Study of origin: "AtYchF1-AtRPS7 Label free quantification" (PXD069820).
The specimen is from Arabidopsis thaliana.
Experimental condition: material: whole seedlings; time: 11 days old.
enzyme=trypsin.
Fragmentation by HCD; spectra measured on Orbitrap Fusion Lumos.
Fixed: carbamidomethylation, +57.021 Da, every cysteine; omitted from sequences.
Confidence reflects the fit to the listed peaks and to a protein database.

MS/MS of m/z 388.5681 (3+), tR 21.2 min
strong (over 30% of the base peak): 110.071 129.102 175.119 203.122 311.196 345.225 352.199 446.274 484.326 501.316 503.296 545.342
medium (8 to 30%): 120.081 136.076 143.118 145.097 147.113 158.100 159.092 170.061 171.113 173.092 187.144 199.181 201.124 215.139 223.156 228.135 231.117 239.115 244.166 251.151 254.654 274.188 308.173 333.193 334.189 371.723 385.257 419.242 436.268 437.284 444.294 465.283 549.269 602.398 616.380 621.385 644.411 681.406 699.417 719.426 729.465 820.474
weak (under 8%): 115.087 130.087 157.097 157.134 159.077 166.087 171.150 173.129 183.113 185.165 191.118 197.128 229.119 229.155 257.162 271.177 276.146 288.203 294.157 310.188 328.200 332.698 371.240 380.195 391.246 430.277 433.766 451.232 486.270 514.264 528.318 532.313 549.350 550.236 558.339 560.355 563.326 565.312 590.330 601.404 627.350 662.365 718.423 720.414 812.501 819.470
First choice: ITHIPTGVAVR (high, 99%)
Formula: C52H90N16O14
Bonds covered: 8 of 10
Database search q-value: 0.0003
Measured neutral mass: 1162.682 Da
Order taken from the database: I1-T2, P5-T6
Peak annotations:
110.071 → imm(H)
175.119 → y1
187.144 → a2
197.128 → b2-H2O
215.139 → b2
228.135 → int GVA
257.162 → y2-NH3
274.188 → y2
328.200 → y3-NH3
334.189 → b3-H2O
345.225 → y3
352.199 → b3
444.294 → y4
465.283 → b4
501.316 → y5
681.406 → y7-H2O
699.417 → y7
812.501 → y8
819.470 → b8